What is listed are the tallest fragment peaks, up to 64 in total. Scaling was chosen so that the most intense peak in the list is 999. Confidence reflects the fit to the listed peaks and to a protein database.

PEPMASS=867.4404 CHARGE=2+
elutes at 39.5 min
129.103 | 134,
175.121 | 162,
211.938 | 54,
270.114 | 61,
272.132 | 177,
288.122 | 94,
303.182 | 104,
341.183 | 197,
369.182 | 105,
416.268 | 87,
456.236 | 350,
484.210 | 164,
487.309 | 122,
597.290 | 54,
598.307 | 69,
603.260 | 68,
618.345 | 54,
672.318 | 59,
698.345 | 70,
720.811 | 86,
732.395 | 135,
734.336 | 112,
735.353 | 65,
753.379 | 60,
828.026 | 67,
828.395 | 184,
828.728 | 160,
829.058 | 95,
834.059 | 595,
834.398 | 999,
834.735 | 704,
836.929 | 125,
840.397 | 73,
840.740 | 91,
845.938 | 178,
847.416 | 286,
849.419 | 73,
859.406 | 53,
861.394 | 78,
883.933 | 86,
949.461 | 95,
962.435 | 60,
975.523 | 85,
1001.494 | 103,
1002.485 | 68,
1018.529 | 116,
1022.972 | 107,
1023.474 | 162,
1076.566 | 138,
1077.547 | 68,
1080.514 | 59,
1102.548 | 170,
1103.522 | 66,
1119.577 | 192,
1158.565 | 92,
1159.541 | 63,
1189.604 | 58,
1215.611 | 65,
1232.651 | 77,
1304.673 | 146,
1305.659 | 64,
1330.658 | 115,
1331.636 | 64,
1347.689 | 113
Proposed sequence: ETGVDLTK(+43.01)DNMALQR (90%)
Elemental formula: C70H120N22O27S
Theoretical neutral mass: 1732.8414 Da
Precursor mass error: +14.3 ppm
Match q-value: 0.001
Protein's organism: Homo sapiens
Precursor neutral mass: 1732.866 Da
Order taken from the database: E1-G3
Ions assigned:
m/z 175.12: y1
m/z 303.18: y2
m/z 416.27: y3
m/z 487.31: y4
m/z 618.35: y5
m/z 732.40: y6
m/z 847.42: y7
m/z 1018.53: y8
m/z 1119.58: y9
m/z 1232.65: y10
m/z 1347.69: y11
m/z 288.12: b3
m/z 1002.49: b9
m/z 1001.49: y8-17
m/z 1102.55: y9-17
m/z 1215.61: y10-17
m/z 1330.66: y11-17
m/z 270.11: b3-18
m/z 369.18: b4-18
m/z 484.21: b5-18
m/z 597.29: b6-18
m/z 698.35: b7-18

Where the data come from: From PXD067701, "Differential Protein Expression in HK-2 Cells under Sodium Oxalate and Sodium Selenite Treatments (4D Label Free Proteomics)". The specimen is from Homo sapiens. Conditions of this sample: strain: HK-2; material: cells. The sample was digested using trypsin. The fragmentation method was HCD, and the measurements were made on Q Exactive.